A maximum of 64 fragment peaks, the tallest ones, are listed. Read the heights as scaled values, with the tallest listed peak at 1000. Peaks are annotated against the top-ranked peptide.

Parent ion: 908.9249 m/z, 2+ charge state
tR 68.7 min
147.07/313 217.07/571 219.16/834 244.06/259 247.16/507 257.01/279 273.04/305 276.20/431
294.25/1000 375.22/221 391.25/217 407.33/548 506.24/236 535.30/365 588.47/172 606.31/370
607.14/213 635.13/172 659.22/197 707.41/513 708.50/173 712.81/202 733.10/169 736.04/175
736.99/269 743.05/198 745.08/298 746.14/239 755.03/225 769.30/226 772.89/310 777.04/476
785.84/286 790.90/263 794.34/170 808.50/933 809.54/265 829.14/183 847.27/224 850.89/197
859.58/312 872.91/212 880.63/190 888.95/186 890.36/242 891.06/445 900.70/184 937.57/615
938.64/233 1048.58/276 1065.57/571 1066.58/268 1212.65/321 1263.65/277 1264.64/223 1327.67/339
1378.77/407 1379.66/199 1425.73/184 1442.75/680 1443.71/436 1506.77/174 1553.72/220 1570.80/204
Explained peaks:
147.07  y1
219.16  a2
247.16  b2
276.20  y2-18
294.25  y2
375.22  b3
407.33  y3
535.30  y4
606.31  y5
707.41  y6
708.50  y6 isotope
785.84  y13^2+
808.50  y7
809.54  y7 isotope
859.58  y14^2+
937.57  y8
938.64  y8 isotope
1048.58  y9-17
1065.57  y9
1066.58  y9 isotope
1212.65  y10
1327.67  y11
1425.73  y12-17
1442.75  y12
1443.71  y12 isotope
1506.77  b13-17
1553.72  y13-17
1570.80  y13
Match: VFQDDM[+15.9949]QETTAQIFK
Confidence in the match: secure, 99%
Mods: oxidation on M6 | Calculated monoisotopic mass: 1815.8349 Da | Error: +0.2 ppm | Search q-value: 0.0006 | Order taken from the database: none

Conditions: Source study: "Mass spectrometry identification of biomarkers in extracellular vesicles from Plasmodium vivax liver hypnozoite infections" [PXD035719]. Recorded for this sample: material: plasma extracellular vesicles. Proteolysis was carried out with trypsin. Spectra from Orbitrap Fusion Lumos, fragmentation method HCD. Low-resolution MS/MS; allow 0.5 m/z on fragment masses.